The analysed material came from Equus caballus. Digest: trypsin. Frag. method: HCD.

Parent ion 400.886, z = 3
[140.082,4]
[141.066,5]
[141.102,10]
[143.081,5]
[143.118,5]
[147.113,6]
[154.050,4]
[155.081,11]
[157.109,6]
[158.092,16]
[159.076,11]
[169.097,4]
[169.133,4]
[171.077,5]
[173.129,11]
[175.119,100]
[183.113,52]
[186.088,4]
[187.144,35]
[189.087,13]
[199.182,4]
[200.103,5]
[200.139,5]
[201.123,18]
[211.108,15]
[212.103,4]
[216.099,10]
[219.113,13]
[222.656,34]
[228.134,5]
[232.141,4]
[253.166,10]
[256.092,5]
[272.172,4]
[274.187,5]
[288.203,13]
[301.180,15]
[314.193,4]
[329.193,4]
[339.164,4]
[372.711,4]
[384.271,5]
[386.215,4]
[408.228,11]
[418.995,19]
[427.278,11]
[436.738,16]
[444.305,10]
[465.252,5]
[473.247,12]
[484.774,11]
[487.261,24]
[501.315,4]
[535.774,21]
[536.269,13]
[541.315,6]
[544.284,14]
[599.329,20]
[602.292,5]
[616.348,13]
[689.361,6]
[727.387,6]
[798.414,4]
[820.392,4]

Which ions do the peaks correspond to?
y1 175.119
y3 444.305
y3^2 222.656
y5 616.348
y6^2 372.711
y7^2 408.228
y8^2 436.738
y9^2 487.261
y10^2 544.284
b2 228.134
y1-H2O 157.109
y1-NH3 158.092
y2-NH3 314.193
y3-NH3 427.278
y4-H2O 541.315
y5-NH3 599.329
y6-NH3 727.387
y7-NH3 798.414
y10-NH3^2 535.774
b2-NH3 211.108
a2 200.139
int(TG-H2O) 141.066
int(TG) 159.076
int(QG) 186.088
int(AQ) 200.103
int(NT) 216.099

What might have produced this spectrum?
LNTGAQGDLRR (high, 99%)

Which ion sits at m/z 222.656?
m/z 222.656 is identified as y3^2, representing the last 3 residues (LRR), charge 2+.

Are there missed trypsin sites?
Total missed: 1 (after R10).

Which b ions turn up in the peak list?
b2.